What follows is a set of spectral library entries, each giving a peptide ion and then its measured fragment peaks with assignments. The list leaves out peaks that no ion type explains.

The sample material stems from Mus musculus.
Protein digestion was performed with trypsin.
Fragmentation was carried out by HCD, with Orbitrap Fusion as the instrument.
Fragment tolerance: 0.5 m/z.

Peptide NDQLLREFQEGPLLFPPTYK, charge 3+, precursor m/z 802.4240
129.08 31 = y1-H2O
136.11 27 = immonium Y
310.19 12 = y2
341.09 9 = b3-NH3
358.11 20 = b3
508.20 16 = y4
538.49 11 = y9 2+
605.26 100 = y5
606.36 19 = y5 13C
714.42 12 = b12 2+
752.30 63 = y6
753.32 15 = y6 13C
865.40 29 = y7
866.49 17 = y7 13C
968.04 15 = y16 2+
1016.53 16 = b8
1075.62 24 = y9
1132.55 9 = y10
1144.49 14 = b9
1261.60 10 = y11
1273.55 20 = b10
1330.61 24 = b11
1331.62 17 = b11 13C
Reliability: confident, 99%

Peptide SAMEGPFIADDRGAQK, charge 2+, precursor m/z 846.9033
129.03 57 = y1-H2O
147.06 43 = y1
272.16 21 = b3-H2O
401.17 23 = b4-H2O
559.26 30 = y5
573.16 19 = b6
609.38 47 = y11 2+
638.08 100 = y12 2+
674.31 63 = y6
768.16 65 = y14 2+
789.33 25 = y7
860.36 61 = y8
973.42 35 = y9
1217.66 62 = y11
1218.51 31 = y11 13C
1274.63 85 = y12
1275.65 38 = y12 13C
1403.68 20 = y13
Reliability: confident, 99%

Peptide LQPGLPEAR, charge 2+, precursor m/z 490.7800
175.17 3 = y1
225.10 11 = b2-NH3
242.09 22 = b2
246.16 8 = y2
370.27 25 = y7 2+
455.21 3 = y4-NH3
472.22 19 = y4
473.16 3 = y4 13C
585.26 2 = y5
642.30 9 = y6
643.32 3 = y6 13C
722.30 2 = y7-NH3
739.35 100 = y7
740.33 29 = y7 13C
850.36 3 = y8-NH3
Reliability: confident, 99%